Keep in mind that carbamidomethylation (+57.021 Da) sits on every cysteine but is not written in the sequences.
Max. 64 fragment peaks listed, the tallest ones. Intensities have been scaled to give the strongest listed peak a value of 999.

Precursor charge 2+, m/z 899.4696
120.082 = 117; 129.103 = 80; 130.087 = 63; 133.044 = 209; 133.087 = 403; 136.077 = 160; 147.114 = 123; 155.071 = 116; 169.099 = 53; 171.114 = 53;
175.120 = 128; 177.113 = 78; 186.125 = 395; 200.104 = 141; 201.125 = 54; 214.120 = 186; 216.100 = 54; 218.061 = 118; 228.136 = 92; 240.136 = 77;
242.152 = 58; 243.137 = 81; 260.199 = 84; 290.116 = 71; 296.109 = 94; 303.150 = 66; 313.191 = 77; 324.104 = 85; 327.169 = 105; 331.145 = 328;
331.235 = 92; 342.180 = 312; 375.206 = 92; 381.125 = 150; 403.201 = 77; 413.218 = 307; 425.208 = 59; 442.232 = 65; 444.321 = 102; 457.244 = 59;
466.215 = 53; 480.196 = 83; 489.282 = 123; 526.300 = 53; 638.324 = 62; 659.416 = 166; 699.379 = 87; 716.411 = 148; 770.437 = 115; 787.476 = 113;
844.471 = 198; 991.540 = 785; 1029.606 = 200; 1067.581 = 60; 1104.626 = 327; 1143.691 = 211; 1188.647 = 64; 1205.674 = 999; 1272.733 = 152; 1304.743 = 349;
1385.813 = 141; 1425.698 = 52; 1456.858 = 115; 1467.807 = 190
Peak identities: 175.12 = y1 | 489.28 = y4 | 716.41 = y6 | 844.47 = y7 | 991.54 = y8 | 1104.63 = y9 | 1205.67 = y10 | 1304.74 = y11 | 1467.81 = y12 | 171.11 = b2 | 331.15 = b3 | 699.38 = y6-17 | 1188.65 = y10-17 | 303.15 = a3 | 201.13 = internal VT | 218.06 = internal GC | 228.14 = internal NI | 296.11 = internal CY-28 | 324.10 = internal CY | 381.13 = internal GCY | 480.20 = internal GCYV | 120.08 = Imm-F | 133.04 = Imm-C(cam) | 136.08 = Imm-Y
Peptide: IGCYVTIFQNISNLR (confidence 0.99)
Modifications: only the fixed ones; Molecular formula: C80H128N22O23S; Monoisotopic mass: 1796.9243 Da; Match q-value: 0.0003; Organism: Homo sapiens; Residues the ladder does not order: I1-G2, N10-I11, S12-L14

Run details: Species: Homo sapiens. Recorded for this sample: strain: Jurkat clone E6-1; material: cells; medium: RPMI-1640 with 10% FBS. Proteins were cut into peptides with trypsin. Tandem mass spectra were obtained on Q Exactive. Fragment peaks have been charge-reduced to 1+ wherever their charge could be determined.